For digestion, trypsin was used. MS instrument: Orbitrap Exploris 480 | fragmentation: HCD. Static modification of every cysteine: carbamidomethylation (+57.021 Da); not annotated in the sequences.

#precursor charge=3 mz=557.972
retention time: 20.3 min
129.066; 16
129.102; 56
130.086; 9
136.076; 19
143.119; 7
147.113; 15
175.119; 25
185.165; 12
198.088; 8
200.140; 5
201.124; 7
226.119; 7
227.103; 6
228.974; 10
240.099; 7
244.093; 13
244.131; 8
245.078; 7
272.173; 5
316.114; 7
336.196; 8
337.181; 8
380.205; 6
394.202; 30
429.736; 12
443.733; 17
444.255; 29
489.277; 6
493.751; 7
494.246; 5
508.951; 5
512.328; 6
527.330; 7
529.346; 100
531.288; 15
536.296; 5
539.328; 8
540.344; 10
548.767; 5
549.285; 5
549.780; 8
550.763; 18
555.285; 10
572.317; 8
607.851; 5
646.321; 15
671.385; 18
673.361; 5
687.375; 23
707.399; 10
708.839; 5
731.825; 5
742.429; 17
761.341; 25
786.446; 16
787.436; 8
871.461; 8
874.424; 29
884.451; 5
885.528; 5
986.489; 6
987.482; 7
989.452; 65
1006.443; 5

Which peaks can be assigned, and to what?
175.119 → y1
272.173 → y2
337.181 → b5^2+
394.202 → b6^2+
443.733 → b7^2+
536.296 → b4
673.361 → b5
687.375 → y6
786.446 → y7
885.528 → y8

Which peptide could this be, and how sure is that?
{"LRHEHNVVSSQIPR": "99%"}